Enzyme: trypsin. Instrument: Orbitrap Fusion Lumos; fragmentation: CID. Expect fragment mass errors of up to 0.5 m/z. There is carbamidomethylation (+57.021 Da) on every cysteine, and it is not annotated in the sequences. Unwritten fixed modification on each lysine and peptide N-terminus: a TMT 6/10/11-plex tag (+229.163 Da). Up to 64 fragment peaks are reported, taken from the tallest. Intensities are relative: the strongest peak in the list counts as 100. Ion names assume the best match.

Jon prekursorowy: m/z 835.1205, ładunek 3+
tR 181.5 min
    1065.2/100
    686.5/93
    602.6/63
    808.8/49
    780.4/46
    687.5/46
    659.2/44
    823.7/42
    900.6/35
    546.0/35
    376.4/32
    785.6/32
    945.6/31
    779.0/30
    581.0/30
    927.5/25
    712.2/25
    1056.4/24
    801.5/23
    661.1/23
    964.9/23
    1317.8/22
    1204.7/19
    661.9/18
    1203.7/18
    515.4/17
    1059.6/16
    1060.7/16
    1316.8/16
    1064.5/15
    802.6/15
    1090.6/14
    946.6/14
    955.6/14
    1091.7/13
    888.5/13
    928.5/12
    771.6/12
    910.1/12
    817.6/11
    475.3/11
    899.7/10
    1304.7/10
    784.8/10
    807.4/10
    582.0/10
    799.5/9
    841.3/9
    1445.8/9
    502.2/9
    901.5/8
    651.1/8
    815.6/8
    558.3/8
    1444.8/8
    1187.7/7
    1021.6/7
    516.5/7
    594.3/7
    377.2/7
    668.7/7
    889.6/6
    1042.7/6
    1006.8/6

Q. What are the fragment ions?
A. y1 = 376.4 | y2 = 475.3 | y4 = 686.5 | y5 = 801.5 | y6 = 888.5 | y7 = 945.6 | y8 = 1059.6 | y9 = 1187.7 | y10²⁺ = 651.1 | b3 = 515.4 | b7 = 927.5 | b8 = 1090.6 | b8²⁺ = 546.0 | b9 = 1203.7 | b9²⁺ = 602.6 | b10 = 1316.8 | b10²⁺ = 659.2 | b11 = 1444.8 | b13²⁺ = 808.8 | b18²⁺ = 1064.5 | b13-H2O²⁺ = 799.5 | b15-H2O²⁺ = 900.6 | y1 13C = 377.2 | b3 13C = 516.5 | y4 13C = 687.5 | y5 13C = 802.6 | y6 13C = 889.6

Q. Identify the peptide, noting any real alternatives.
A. GDIPSVEYLLQNGSDPNVK [very high, 99%]

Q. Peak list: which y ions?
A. y1, y2, y4, y5, y6, y7, y8, y9 and y10.

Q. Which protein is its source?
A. BRCA1-associated RING domain protein 1 (BARD1, Q99728), residues 439 to 457.

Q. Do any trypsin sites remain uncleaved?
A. None present.

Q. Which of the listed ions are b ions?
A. b3, b7, b8, b9, b10, b11, b13 and b18.